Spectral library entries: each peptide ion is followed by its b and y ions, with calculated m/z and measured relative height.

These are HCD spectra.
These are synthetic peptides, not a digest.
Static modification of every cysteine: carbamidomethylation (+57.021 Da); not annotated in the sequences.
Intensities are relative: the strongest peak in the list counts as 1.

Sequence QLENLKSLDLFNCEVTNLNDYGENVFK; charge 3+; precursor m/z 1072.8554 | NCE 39
  147.113/0.406 <y1>
  197.128/0.939 <y3++>
  242.150/0.496 <b2>
  294.181/1.000 <y2>
  371.193/0.289 <b3>
  393.250/0.219 <y3>
  485.235/0.161 <b4>
  507.293/0.558 <y4>
  521.282/0.091 <b9++>
  598.320/0.155 <b5>
  636.335/0.265 <y5>
  693.357/0.558 <y6>
  726.414/0.110 <b6>
  856.420/0.457 <y7>
  971.447/0.154 <y8>
  1041.557/0.188 <b9>
  1085.490/0.286 <y9>
  1198.574/0.104 <y10>
  1312.617/0.124 <y11>
  1413.664/0.157 <y12>
  1415.753/0.127 <b12>

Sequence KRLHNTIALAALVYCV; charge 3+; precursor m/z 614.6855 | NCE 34
  118.086/0.156 <y1>
  278.117/0.477 <y2>
  432.264/0.033 <b7++>
  441.180/0.082 <y3>
  467.783/0.110 <b8++>
  524.325/0.148 <b9++>
  559.843/0.415 <b10++>
  595.362/1.000 <b11++>
  651.904/0.685 <b12++>
  701.438/0.348 <b13++>
  782.970/0.038 <b14++>
  1189.716/0.052 <b11>
  1302.800/0.030 <b12>

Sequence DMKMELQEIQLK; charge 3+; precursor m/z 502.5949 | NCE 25
  147.113/0.092 <y1>
  247.075/0.103 <b2>
  251.173/0.039 <y4++>
  260.197/0.155 <y2>
  318.130/0.085 <b5++>
  374.672/0.087 <b6++>
  375.170/0.082 <b3>
  379.724/0.089 <y6++>
  388.255/0.190 <y3>
  436.266/0.042 <y7++>
  438.701/0.080 <b7++>
  501.340/0.460 <y4>
  503.223/0.051 <b8++>
  506.210/0.098 <b4>
  566.308/0.014 <y9++>
  630.382/1.000 <y5>
  635.253/0.882 <b5>
  695.875/0.040 <y11++>
  748.337/0.450 <b6>
  758.441/0.444 <y6>
  871.525/0.031 <y7>
  876.395/0.073 <b7>
  1000.567/0.015 <y8>
  1005.438/0.060 <b8>
  1118.522/0.008 <b9>
  1131.608/0.013 <y9>

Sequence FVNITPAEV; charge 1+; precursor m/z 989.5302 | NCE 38
  247.144/0.729 <b2>
  318.166/0.084 <y3>
  361.187/1.000 <b3>
  415.219/0.316 <y4>
  474.271/0.040 <b4>
  516.266/0.041 <y5>
  575.319/0.045 <b5>

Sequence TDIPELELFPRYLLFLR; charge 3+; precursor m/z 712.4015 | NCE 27
  175.119/0.008 <y1>
  217.082/0.135 <b2>
  330.166/0.076 <b3>
  539.332/0.009 <y8++>
  612.866/0.022 <y9++>
  733.930/0.031 <y11++>
  790.472/0.056 <y12++>
  854.993/0.065 <y13++>
  903.519/1.000 <y14++>
  960.061/0.061 <y15++>
  1017.575/0.015 <y16++>

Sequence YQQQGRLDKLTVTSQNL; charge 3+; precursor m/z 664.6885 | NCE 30
  132.102/0.460 <y1>
  246.145/0.585 <y2>
  292.129/1.000 <b2>
  374.203/0.034 <y3>
  420.188/0.162 <b3>
  548.246/0.054 <b4>
  559.291/0.052 <b9++>
  615.833/0.111 <b10++>
  666.357/0.200 <b11++>
  715.891/0.299 <b12++>
  761.369/0.103 <b6>
  766.415/0.259 <b13++>
  786.939/0.181 <y14++>
  809.931/0.201 <b14++>
  850.968/0.194 <y15++>
  873.960/0.330 <b15++>
  874.453/0.349 <b7>
  875.483/0.047 <y8>
  930.982/0.295 <b16++>
  989.480/0.194 <b8>
  1117.575/0.134 <b9>
  1230.659/0.091 <b10>
  1430.775/0.043 <b12>

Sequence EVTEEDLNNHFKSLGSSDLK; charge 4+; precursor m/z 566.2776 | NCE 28
  147.113/0.254 <y1>
  229.118/0.300 <b2>
  260.197/1.000 <y2>
  467.764/0.079 <y9++>
  520.611/0.110 <y14+++>
  541.298/0.070 <y10++>
  549.288/0.102 <y5>
  558.953/0.086 <y15+++>
  601.967/0.152 <y16+++>
  606.309/0.359 <y6>
  609.828/0.081 <y11++>
  666.849/0.034 <y12++>
  678.664/0.150 <y18+++>
  719.393/0.087 <y7>
  723.870/0.141 <y13++>
  780.412/0.143 <y14++>
  806.425/0.165 <y8>
  837.926/0.245 <y15++>
  902.447/0.256 <y16++>
  934.520/0.040 <y9>

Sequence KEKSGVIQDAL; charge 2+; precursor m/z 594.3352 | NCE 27
  132.102/0.109 <y1>
  203.139/0.160 <y2>
  258.145/0.036 <b2>
  318.166/0.074 <y3>
  371.727/0.025 <b7++>
  386.240/0.079 <b3>
  435.756/0.114 <b8++>
  446.225/0.161 <y4>
  473.272/0.056 <b4>
  493.269/1.000 <b9++>
  528.788/0.752 <b10++>
  530.288/0.021 <y10++>
  530.293/0.021 <b5>
  559.309/0.107 <y5>
  629.362/0.239 <b6>
  742.446/0.403 <b7>
  802.430/0.024 <y8>
  870.504/0.268 <b8>
  930.525/0.088 <y9>
  985.531/0.217 <b9>
  1056.568/0.107 <b10>
  1059.568/0.137 <y10>

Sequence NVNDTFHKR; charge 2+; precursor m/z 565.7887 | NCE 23
  175.119/0.239 <y1>
  214.119/0.406 <b2>
  303.214/0.074 <y2>
  328.162/0.033 <b3>
  440.273/0.078 <y3>
  443.188/0.117 <b4>
  459.233/0.701 <y7++>
  508.767/0.279 <y8++>
  544.236/0.045 <b5>
  587.341/0.098 <y4>
  688.389/0.299 <y5>
  691.305/0.020 <b6>
  803.416/0.185 <y6>
  828.363/0.074 <b7>
  917.459/1.000 <y7>
  956.458/0.176 <b8>

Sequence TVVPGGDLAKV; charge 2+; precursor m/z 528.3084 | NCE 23
  118.086/0.005 <y1>
  201.123/0.578 <b2>
  246.181/0.011 <y2>
  300.192/0.281 <b3>
  317.218/0.004 <y3>
  378.716/0.269 <y8++>
  397.245/0.003 <b4>
  428.250/0.288 <y9++>
  430.302/0.008 <y4>
  454.266/0.002 <b5>
  602.351/0.006 <y6>
  659.372/0.026 <y7>
  739.398/0.005 <b8>
  756.425/1.000 <y8>
  810.436/0.007 <b9>
  855.493/0.230 <y9>
  954.562/0.002 <y10>

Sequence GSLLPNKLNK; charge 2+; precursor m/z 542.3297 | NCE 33
  145.061/0.017 <b2>
  147.113/0.045 <y1>
  258.145/0.254 <b3>
  261.156/0.054 <y2>
  357.219/0.134 <y6++>
  371.229/0.033 <b4>
  374.240/0.049 <y3>
  413.761/0.063 <y7++>
  470.303/0.010 <y8++>
  502.335/0.048 <y4>
  513.819/0.015 <y9++>
  582.325/0.005 <b6>
  616.378/0.054 <y5>
  710.420/0.004 <b7>
  713.430/1.000 <y6>
  823.504/0.016 <b8>
  826.515/0.130 <y7>
  937.547/0.012 <b9>
  939.599/0.022 <y8>

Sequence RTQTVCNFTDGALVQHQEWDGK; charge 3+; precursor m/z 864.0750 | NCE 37
  147.113/0.221 <y1>
  204.134/0.867 <y2>
  244.135/0.030 <b4++>
  258.156/0.036 <b2>
  293.669/0.050 <b5++>
  319.161/0.354 <y3>
  373.684/0.066 <b6++>
  386.215/0.120 <b3>
  450.204/0.112 <y7++>
  487.262/0.315 <b4>
  504.240/0.258 <b8++>
  505.241/0.439 <y4>
  554.764/0.139 <b9++>
  563.767/0.036 <y9++>
  586.331/0.859 <b5>
  620.309/0.046 <y10++>
  634.283/0.258 <y5>
  640.788/0.206 <b11++>
  676.307/0.078 <b12++>
  684.339/0.036 <y12++>
  746.361/0.428 <b6>
  762.342/0.252 <y6>
  860.404/1.000 <b7>
  899.401/0.479 <y7>
  914.942/0.054 <b16++>
  978.971/0.062 <b17++>
  1007.473/0.263 <b8>
  1027.459/0.176 <y8>
  1043.492/0.039 <b18++>
  1108.520/0.119 <b9>
  1126.528/0.225 <y9>
  1222.556/0.046 <b21++>
  1223.547/0.431 <b10>
  1239.612/0.092 <y10>
  1280.569/0.168 <b11>
  1351.606/0.309 <b12>
  1367.670/0.089 <y12>
  1464.690/0.116 <b13>
  1482.697/0.052 <y13>
  1563.758/0.055 <b14>
  1583.745/0.049 <y14>
  1691.817/0.064 <b15>